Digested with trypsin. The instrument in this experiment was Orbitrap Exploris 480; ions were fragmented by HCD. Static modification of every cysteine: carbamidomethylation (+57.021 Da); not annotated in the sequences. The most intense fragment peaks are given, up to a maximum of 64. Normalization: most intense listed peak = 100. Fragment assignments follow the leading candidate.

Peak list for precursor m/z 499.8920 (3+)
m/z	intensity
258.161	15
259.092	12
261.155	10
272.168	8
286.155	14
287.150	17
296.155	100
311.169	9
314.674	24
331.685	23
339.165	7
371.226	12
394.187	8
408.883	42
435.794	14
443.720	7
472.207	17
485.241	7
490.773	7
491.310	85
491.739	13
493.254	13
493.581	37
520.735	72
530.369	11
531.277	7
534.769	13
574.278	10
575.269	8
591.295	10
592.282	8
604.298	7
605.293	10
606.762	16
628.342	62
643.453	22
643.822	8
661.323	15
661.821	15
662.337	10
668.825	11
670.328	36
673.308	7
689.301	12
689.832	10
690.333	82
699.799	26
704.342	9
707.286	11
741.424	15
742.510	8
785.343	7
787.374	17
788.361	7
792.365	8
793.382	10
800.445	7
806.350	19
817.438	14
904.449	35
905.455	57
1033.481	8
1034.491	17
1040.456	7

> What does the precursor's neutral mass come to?
From (m/z − 1.00728) × 3 we get 1496.654 Da.

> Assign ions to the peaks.
258.161 -> a2, 261.155 -> y3, 286.155 -> b2, 472.207 -> y9(2+), 520.735 -> y10(2+), 606.762 -> y12(2+), 699.799 -> y13(2+), 707.286 -> y7, 806.350 -> y8, 1040.456 -> y10

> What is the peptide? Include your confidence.
VWGDPHVDESDGGK
Assignment confidence: 99%